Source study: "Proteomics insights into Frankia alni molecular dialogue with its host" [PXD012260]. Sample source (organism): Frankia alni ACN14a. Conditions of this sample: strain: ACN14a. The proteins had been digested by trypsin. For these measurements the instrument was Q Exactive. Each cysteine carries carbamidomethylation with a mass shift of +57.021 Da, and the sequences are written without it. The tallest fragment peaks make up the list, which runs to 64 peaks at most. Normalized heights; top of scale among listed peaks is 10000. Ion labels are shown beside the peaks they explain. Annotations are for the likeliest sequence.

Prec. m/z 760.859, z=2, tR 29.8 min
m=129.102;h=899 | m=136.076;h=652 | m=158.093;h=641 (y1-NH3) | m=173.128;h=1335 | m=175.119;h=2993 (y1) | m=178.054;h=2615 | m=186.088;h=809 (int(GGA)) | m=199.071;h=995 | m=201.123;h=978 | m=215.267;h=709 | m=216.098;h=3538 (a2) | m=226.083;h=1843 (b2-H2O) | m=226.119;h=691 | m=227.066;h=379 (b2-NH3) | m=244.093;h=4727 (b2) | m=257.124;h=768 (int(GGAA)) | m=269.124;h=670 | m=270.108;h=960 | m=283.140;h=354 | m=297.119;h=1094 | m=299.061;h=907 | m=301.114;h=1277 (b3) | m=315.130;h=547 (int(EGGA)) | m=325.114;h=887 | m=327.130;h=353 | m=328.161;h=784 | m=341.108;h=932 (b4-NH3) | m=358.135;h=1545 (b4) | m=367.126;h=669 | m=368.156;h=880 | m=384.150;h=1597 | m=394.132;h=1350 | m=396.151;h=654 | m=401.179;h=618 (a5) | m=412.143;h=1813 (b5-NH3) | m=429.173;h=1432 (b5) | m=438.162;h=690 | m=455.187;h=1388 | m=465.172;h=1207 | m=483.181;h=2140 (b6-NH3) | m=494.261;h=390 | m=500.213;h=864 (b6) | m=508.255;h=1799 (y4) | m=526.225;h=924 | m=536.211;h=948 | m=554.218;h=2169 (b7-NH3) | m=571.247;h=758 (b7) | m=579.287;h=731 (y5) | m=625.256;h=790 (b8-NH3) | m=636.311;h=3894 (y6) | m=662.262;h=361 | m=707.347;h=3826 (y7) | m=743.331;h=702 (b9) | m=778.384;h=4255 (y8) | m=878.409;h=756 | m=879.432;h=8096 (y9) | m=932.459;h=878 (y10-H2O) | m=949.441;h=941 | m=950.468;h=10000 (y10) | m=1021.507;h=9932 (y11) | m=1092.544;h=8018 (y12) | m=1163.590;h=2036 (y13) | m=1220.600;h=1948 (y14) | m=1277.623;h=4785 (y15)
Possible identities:
#1 NEGGAAAATAAGAGFER (99%)
Calculated monoisotopic mass: 1519.7015 Da
Matched intensity: 77%
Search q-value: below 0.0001
Protein: Penicillin-binding protein (FRAAL0627, Q0RT02)
Residues whose order the peaks leave open: N1-E2, G14-E16